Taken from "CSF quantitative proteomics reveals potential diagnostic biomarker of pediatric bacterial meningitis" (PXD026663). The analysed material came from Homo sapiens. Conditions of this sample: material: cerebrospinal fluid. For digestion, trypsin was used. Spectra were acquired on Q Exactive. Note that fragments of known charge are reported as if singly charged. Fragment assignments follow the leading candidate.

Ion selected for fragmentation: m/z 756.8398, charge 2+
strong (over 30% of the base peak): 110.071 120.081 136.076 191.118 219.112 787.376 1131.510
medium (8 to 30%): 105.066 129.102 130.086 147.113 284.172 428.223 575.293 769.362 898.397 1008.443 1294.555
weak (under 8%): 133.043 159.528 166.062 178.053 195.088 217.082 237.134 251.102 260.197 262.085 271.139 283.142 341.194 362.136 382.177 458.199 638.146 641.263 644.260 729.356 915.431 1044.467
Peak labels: 147.113 (y(1) +K), 284.172 (y(2) +H), 341.194 (y(3) +G), 428.223 (y(4) +S), 575.293 (y(5) +F), 787.376 (y(7) +PD), 915.431 (y(8) +Q), 1044.467 (y(9) +E), 1131.510 (y(10) +S), 1294.555 (y(11) +Y), 219.112 (b(2) +AF), 382.177 (b(3) +Y), 129.102 (y(1)-H2O), 130.086 (y(1)-NH3), 769.362 (y(7)-H2O), 898.397 (y(8)-NH3), 191.118 (a(2)), 195.088 (GH internal), 217.082 (SE internal), 251.102 (YS internal), 641.263 (PDFSGH internal), 110.071 (imm. H), 120.081 (imm. F), 136.076 (imm. Y)
Peptide: AFYSEQPDFSGHK (0.99)
Mods: none; Elemental formula: C69H93N17O22; Calculated monoisotopic mass: 1511.6681 Da; Mass error: -2.0 ppm; Matched intensity: 86%; Bond coverage: 10 of 12; Protein's organism: Homo sapiens; Peptide ends: one end was not made by the enzyme